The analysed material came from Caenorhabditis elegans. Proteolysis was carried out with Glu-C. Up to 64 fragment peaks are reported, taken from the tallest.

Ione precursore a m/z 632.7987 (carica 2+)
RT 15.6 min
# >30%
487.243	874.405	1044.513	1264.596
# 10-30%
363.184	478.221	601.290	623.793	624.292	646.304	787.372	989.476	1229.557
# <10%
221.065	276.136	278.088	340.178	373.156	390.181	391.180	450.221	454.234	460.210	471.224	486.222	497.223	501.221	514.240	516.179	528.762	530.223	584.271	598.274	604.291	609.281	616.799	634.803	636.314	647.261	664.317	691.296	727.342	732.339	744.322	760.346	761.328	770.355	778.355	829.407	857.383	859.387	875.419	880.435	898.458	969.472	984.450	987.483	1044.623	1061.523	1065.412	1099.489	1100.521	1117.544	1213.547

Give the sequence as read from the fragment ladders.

The precursor has m/z 632.7987 and charge 2+, which gives a neutral mass of 1263.583 Da.

The y-ion series, read from the C-terminus, with a start of 19.018 (water plus a proton):
y 487.243: +468.225 = a gap, left open
y 601.290: +114.047 = N
y 787.372: +186.082 = W
y 874.405: +87.033 = S
y 987.483: +113.078 = L/I
y 1044.513: +57.030 = G
Last y ion to MH+: 220.08 = a gap consistent with G + Y

Start at 1.007 (a proton) and follow the b series from the N-terminus:
b 478.221: +477.214 = a gap, left open
b 664.317: +186.096 = W
b 778.355: +114.038 = N
b 875.419: +97.064 = P
b 1117.544: +242.125 = a gap consistent with E + L/I, or K + N
MH+ minus water minus the last b ion: 129.04 = E

Putting the steps together: [220.08]GLSWNP[242.125]E. This is not a full sequence. Any L could be I.

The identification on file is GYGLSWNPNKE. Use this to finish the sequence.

GY accounts for the 220.08 gap (calc. 220.085).
NK accounts for the 242.125 gap (calc. 242.138).
Peptide mass: 1263.588 Da (calculated).

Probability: 0.99
Peak annotations:
ion	m/z
y4	487.24
y5	601.29
y6	787.37
y7	874.41
y8	987.48
y9	1044.51
y10 2+	604.29
b5	478.22
b6	664.32
b7	778.36
b8	875.42
b10	1117.54
y5-NH3	584.27
y6-NH3	770.36
y8-H2O	969.47
y9-NH3 2+	514.24
b5-H2O	460.21
b6-H2O	646.30
b7-H2O	760.35
b7-NH3	761.33
b8-H2O	857.38
b10-NH3	1100.52
a6	636.31
prec-H2O 2+	623.79
prec-NH3 2+	624.29
prec	1264.60